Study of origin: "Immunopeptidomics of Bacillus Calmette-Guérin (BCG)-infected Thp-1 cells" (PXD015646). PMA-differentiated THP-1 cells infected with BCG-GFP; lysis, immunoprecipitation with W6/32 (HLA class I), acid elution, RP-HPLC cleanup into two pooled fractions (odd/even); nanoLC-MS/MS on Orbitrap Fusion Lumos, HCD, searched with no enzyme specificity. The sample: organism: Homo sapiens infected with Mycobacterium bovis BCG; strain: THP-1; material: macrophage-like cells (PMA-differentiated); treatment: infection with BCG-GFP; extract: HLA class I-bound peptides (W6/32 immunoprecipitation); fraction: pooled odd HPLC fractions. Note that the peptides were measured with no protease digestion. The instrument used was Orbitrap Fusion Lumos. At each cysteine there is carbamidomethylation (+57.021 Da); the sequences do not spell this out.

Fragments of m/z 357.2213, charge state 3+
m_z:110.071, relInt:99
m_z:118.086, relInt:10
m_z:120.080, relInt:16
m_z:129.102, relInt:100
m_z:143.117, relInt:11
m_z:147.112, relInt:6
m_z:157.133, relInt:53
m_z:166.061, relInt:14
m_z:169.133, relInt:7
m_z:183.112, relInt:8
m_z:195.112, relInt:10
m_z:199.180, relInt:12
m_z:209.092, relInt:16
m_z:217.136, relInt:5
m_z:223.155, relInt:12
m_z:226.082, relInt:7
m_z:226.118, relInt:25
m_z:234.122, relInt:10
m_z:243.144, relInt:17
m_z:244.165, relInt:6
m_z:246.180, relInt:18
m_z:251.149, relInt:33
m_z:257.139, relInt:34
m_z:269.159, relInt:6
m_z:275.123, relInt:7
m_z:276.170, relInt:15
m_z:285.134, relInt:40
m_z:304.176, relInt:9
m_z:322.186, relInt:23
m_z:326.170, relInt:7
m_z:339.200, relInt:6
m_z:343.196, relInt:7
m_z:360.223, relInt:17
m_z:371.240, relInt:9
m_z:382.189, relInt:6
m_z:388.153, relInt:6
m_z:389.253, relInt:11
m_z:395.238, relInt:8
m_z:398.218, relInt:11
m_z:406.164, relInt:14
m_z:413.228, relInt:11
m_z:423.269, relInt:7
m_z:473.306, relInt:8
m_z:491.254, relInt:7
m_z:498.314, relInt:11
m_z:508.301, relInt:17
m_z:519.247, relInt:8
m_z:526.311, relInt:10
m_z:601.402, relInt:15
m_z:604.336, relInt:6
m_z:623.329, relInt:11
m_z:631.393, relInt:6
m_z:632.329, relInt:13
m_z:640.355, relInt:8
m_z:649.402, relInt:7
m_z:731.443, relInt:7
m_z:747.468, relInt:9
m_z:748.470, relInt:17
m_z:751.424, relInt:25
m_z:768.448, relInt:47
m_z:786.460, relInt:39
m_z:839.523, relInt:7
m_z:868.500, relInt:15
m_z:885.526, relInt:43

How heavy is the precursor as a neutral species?
Multiplying (m/z − 1.00728) by 3 gives a neutral mass of 1068.642 Da.

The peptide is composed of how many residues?
It has 9 residues.

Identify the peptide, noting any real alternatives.
ALHFKINKV (0.99)

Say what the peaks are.
118.086 y1 | 246.180 y2 | 360.223 y3 | 473.306 y4 | 601.402 y5 | 748.470 y6 | 885.526 y7 | 322.186 b3 | 343.196 y3-NH3 | 731.443 y6-NH3 | 868.500 y7-NH3 | 304.176 b3-H2O | 157.133 a2 | 389.253 int FKI | 398.218 int LHF | 413.228 int HFK | 526.311 int LHFK | 110.071 immonium H | 120.080 immonium F